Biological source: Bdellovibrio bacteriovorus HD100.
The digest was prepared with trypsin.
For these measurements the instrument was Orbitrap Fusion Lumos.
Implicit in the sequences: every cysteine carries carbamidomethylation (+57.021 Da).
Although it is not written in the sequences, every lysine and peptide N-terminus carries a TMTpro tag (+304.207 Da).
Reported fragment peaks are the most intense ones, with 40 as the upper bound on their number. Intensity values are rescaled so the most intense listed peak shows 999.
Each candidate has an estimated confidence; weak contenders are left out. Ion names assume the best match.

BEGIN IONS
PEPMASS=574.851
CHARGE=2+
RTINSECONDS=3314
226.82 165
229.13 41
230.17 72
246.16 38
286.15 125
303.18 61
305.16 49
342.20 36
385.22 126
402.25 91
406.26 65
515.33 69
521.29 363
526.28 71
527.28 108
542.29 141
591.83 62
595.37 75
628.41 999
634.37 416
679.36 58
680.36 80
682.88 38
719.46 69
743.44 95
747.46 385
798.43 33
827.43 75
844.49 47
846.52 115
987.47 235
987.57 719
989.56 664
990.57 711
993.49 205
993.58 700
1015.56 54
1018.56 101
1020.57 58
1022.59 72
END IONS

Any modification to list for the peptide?
No, none.

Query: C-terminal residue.
Arginine [R].

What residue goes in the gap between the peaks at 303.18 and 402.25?
That is a gap of 99.07, so it matches valine (V) (residue mass 99.07).

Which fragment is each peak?
246.16 y2 +AR | 303.18 y3 +G | 402.25 y4 +V | 515.33 y5 +I | 628.41 y6 +L | 743.44 y7 +D | 406.26 b1 +T | 521.29 b2 +D | 634.37 b3 +L | 747.46 b4 +I | 846.52 b5 +V | 229.13 y2-NH3 | 286.15 y3-NH3 | 385.22 y4-NH3 | 719.46 a4 | 342.20 int DLI

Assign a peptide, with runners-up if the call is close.
TDLIVGAR
Conf.: confident, 99%
Close rivals: nothing close

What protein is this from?
ABC-type antimicrobial peptide transporter, permease component (Bd1112, Q6MNW8), residues 54 to 61.

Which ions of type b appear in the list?
b1, b2, b3, b4 and b5.